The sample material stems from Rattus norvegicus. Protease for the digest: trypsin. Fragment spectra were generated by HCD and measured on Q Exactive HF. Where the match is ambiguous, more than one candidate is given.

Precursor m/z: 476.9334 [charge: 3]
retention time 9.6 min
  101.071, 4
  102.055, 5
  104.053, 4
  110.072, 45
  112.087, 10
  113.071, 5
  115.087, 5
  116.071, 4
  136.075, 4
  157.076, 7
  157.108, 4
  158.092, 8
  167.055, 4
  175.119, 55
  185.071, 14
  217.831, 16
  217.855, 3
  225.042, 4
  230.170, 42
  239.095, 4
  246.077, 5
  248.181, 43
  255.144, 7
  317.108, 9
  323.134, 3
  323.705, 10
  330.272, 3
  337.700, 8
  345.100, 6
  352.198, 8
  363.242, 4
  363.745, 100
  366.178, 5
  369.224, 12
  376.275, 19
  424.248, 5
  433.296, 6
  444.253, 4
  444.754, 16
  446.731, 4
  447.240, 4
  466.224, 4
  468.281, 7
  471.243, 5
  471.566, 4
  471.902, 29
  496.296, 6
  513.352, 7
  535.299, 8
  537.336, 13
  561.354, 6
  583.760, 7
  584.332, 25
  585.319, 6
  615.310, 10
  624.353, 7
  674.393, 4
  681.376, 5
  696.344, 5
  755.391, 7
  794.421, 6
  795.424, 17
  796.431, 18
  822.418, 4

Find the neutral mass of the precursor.
1427.778 Da, i.e. (m/z − 1.00728) × 3.

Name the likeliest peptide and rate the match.
(tmt)-HGIHMQHIAR
Certainty: 0.99

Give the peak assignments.
m/z 175.119: y1
m/z 496.296: y4
m/z 624.353: y5
m/z 755.391: y6
m/z 446.731: y7²⁺
m/z 424.248: b2
m/z 537.336: b3
m/z 674.393: b4
m/z 337.700: b4²⁺
m/z 157.108: y1-H2O
m/z 158.092: y1-NH3
m/z 101.071: imm Q
m/z 104.053: imm M
m/z 110.072: imm H
m/z 112.087: imm R-NH3
m/z 230.170: tag ion

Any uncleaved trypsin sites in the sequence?
No site was missed.